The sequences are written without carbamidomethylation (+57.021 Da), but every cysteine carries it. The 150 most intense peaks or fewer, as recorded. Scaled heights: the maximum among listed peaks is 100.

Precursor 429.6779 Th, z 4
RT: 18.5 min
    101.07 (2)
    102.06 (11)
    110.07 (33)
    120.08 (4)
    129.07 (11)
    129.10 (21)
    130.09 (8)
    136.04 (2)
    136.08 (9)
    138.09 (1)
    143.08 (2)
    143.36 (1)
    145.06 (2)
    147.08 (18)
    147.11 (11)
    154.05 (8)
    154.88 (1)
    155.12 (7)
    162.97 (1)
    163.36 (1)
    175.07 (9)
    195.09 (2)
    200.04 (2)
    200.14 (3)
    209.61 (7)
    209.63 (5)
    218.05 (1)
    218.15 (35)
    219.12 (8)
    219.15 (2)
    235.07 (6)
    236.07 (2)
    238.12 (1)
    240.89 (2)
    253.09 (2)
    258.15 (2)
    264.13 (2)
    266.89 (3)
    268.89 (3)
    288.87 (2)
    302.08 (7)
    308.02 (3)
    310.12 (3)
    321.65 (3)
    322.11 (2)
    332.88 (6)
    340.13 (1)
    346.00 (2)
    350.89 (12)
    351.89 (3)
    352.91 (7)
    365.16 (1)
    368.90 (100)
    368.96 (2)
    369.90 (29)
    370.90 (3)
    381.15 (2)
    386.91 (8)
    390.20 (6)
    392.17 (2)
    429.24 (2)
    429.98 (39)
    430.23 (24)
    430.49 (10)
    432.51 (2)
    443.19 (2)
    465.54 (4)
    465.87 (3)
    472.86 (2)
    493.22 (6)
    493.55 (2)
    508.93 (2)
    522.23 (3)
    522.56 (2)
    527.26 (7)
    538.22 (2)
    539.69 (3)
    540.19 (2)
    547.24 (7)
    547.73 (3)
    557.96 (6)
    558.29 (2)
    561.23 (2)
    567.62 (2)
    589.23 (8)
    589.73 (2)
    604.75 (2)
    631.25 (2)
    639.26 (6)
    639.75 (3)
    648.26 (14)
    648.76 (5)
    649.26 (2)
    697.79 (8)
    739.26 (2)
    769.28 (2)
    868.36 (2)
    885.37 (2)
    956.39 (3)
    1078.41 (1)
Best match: SSM(ox)VSDHANEDHGDAK
Chance of being right: 99%
Modified residues: oxidation on M3
Intensity explained: 36%
Protein: (thale cress) hypothetical protein (At3g04470, A0A384KM82)
Position in protein: 421-436
Measured neutral mass: 1714.682 Da
Residues the ladder does not order: N9-E10, G13-D14
Identified fragments: y2 (218.15) | imm H (110.07) | y1-18 (129.10) | a2 (147.08) | y12(2+) (648.26) | y1 (147.11) | imm E (102.06) | b2 (175.07) | y1-17 (130.09) | y13(2+) (697.79) | y10(2+) (547.24) | y5 (527.26) | y4 (390.20) | y12-18(2+) (639.26) | y12(2+) iso1 (648.76) | y13(3+) (465.54) | y13(3+) iso1 (465.87) | int. DHG (310.12) | y2-18 (200.14) | y6(2+) (321.65) | y9 (956.39) | y12(3+) (432.51) | y11(2+) (604.75) | y8(2+) (443.19) | y5(2+) (264.13) | y10-18(2+) (538.22) | y2 iso1 (219.15) | int. HGDA (381.15) | b3 (322.11) | y8 (885.37) | y12(2+) iso2 (649.26) | y10(3+) (365.16) | int. SDH (340.13)

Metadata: The sample derives from Arabidopsis thaliana. Experimental condition: strain: Columbia-0; genotype: wild type. Digestion: trypsin. Data were collected with HCD fragmentation on Q Exactive HF.